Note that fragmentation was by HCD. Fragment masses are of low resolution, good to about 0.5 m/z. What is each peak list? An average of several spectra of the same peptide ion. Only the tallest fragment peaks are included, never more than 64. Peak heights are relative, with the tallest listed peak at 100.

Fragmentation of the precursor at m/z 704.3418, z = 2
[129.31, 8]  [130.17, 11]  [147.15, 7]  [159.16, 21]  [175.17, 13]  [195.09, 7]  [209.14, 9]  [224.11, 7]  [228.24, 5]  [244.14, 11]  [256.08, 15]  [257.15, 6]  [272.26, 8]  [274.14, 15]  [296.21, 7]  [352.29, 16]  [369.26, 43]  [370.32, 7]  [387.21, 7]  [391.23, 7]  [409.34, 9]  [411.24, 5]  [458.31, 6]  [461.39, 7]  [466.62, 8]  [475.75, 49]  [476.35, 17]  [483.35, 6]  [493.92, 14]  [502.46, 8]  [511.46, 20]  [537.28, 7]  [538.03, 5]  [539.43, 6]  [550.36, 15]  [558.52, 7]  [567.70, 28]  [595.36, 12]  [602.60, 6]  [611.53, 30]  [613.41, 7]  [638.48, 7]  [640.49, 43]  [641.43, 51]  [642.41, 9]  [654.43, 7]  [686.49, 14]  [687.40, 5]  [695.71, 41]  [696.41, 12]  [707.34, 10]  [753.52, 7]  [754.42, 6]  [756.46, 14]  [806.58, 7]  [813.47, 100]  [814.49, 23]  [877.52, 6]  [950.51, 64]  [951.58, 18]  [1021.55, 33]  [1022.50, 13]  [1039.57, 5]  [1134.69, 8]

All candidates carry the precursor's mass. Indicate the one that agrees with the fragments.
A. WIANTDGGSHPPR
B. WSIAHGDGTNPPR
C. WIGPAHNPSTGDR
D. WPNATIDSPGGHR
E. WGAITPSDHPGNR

B (WSIAHGDGTNPPR).

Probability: 0.99
Peak annotations:
- 175.17: y1
- 256.08: b2-H2O
- 272.26: y2
- 274.14: b2
- 352.29: y3-NH3
- 369.26: y3
- 370.32: y3 isotope
- 387.21: b3
- 458.31: b4
- 475.75: y9²⁺
- 483.35: y4
- 511.46: y10²⁺ or b10-H2O²⁺
- 567.70: y11²⁺
- 595.36: b5
- 611.53: y12²⁺
- 641.43: y6
- 642.41: y6 isotope
- 695.71: p-H2O²⁺
- 756.46: y7
- 813.47: y8
- 814.49: y8 isotope
- 950.51: y9
- 951.58: y9 isotope
- 1021.55: y10
- 1039.57: b10
- 1134.69: y11